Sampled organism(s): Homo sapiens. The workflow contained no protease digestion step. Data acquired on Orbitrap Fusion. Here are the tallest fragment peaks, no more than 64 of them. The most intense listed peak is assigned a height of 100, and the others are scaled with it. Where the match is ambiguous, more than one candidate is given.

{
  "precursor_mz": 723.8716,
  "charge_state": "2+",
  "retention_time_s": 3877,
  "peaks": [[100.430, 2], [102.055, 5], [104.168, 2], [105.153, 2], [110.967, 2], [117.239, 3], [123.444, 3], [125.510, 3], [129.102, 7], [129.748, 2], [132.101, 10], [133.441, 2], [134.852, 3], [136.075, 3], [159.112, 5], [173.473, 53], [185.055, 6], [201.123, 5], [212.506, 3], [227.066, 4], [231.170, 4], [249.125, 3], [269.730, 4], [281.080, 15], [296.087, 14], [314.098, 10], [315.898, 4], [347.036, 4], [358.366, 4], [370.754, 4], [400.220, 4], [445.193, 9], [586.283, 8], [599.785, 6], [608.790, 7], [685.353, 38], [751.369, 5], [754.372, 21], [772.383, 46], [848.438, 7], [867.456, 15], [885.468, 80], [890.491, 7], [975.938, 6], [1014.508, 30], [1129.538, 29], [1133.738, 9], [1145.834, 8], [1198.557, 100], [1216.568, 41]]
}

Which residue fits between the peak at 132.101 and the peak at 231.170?
The step is 99.069; valine (V) has residue mass 99.068 and matches it.

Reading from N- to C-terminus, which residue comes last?
Leucine or isoleucine [L/I].

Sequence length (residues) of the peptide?
14 residues long.

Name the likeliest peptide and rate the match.
KDGVADVSIEDSVI (very high)

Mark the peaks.
ion	m/z
immonium E	102.06
y1	132.10
int. SI	201.12
y2	231.17
b4	400.22
int. SIED	445.19
b6	586.28
b12-18^2	599.79
b12^2	608.79
b7	685.35
b8-18	754.37
b8	772.38
b9-18	867.46
b9	885.47
b10	1014.51
b11	1129.54
b12-18	1198.56
b12	1216.57

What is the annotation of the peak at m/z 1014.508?
m/z 1014.508 is b10: the first 10 residues (KDGVADVSIE), charge 1+.

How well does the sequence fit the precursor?
The calculated m/z comes out at 723.8698, for an error of +2.6 ppm.

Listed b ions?
b4, b6, b7, b8, b9, b10, b11 and b12.